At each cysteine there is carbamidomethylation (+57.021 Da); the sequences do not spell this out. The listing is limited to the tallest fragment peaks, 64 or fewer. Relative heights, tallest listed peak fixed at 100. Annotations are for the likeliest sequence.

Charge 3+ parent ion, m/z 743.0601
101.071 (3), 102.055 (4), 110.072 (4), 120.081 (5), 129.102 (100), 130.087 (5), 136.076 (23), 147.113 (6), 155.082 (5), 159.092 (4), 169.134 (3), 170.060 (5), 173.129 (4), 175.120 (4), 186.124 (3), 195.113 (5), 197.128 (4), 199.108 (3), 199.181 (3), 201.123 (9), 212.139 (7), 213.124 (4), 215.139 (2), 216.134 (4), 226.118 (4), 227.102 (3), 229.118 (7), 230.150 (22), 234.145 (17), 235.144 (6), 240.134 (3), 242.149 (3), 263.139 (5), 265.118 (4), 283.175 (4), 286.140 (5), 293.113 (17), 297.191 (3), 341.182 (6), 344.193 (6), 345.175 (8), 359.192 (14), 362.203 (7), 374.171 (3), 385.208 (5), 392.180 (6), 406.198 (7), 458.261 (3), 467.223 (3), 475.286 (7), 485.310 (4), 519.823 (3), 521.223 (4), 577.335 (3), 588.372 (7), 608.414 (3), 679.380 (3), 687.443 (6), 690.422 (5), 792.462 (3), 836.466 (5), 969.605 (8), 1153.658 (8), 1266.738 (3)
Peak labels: 147.113 y(1), 234.145 y(2), 362.203 y(3), 475.286 y(4), 588.372 y(5), 687.443 y(6), 969.605 y(9), 485.310 y(9)^2, 230.150 b(2), 359.192 b(3), 458.261 b(4), 129.102 y(1)-18, 130.087 y(1)-17, 216.134 y(2)-18, 344.193 y(3)-18, 345.175 y(3)-17, 519.823 y(10)-98^2, 1153.658 y(11)-98, 577.335 y(11)-98^2, 1266.738 y(12)-98, 690.422 y(13)-98^2, 836.466 y(15)-98^2, 212.139 b(2)-18, 213.124 b(2)-17, 341.182 b(3)-18, 155.082 int(PG), 186.124 int(GK), 201.123 int(EV-28), 229.118 int(EV), 235.144 int(VY-28), 242.149 int(LQ), 263.139 int(VY), 265.118 int(YE-28), 283.175 int(PGK), 293.113 int(YE), 374.171 int(EVY-18), 392.180 int(EVY), 406.198 int(YEL), 521.223 int(EVYE), 608.414 int(PGKVLL), 101.071 immonium Q, 102.055 immonium E, 136.076 immonium Y
Call: TKEVYELLDS(+79.97)PGKVLLQSK [99%]
Mods: phosphorylation on S10
Chemical formula: C97H164N23O34P
Precursor error: +1.6 ppm
Intensity explained: 83%
Source protein: Bifunctional phosphoribosylaminoimidazole carboxylase/phosphoribosylaminoimidazole succinocarboxamide synthetase (PAICS, P22234)
Organism: Homo sapiens

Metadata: The specimen is from Homo sapiens. Sample details: health: multiple myeloma; strain: MM.1S; extract: phosphopeptide enrichment (Fe3+-IMAC). The digestion used trypsin. Instrument: Q Exactive Plus; fragmentation: HCD.